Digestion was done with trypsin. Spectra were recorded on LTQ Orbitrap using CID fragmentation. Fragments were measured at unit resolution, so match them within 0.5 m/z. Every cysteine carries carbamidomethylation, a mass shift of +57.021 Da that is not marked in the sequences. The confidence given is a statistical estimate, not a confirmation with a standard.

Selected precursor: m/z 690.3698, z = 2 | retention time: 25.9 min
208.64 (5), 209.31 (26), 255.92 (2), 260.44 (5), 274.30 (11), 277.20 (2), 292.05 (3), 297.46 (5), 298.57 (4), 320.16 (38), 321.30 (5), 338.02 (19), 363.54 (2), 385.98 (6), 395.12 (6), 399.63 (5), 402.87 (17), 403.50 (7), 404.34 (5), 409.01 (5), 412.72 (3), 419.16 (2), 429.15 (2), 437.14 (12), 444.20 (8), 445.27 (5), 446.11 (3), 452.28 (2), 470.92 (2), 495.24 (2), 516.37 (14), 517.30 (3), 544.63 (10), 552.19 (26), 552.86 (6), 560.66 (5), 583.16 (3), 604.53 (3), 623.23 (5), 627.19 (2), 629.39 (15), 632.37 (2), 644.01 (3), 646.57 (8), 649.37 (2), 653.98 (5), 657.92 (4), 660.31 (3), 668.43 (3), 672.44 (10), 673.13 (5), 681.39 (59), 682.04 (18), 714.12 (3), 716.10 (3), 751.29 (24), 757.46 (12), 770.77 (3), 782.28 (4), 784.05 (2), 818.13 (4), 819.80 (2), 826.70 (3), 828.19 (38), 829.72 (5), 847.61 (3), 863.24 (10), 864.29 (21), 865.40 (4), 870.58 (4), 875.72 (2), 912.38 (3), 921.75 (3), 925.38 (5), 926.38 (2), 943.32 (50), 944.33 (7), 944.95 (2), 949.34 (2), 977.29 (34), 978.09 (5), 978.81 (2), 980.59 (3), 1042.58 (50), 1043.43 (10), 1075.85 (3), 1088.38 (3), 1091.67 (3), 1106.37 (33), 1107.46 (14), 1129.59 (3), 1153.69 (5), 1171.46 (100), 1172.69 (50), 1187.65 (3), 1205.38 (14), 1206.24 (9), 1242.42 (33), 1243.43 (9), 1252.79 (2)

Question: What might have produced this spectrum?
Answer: HAEVDAQLIEVR
Confidence in the match: 99%

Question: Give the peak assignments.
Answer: 274.30 is y2; 320.16 is b3-H2O; 338.02 is b3; 402.87 is y3; 409.01 is a4; 419.16 is b4-H2O; 437.14 is b4; 516.37 is y4; 517.30 is y4 M+1; 552.19 is b5; 623.23 is b6; 629.39 is y5; 681.39 is prec-H2O 2+; 751.29 is b7; 757.46 is y6; 828.19 is y7; 864.29 is b8; 865.40 is b8 M+1; 925.38 is y8-H2O; 943.32 is y8; 944.33 is y8 M+1; 977.29 is b9; 978.09 is b9 M+1; 1042.58 is y9; 1043.43 is y9 M+1; 1088.38 is b10-H2O; 1106.37 is b10; 1107.46 is b10 M+1; 1171.46 is y10; 1205.38 is b11; 1206.24 is b11 M+1; 1242.42 is y11; 1243.43 is y11 M+1

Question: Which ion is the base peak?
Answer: Assignment for m/z 1171.46: y10, i.e. the last 10 residues (EVDAQLIEVR), charge 1+.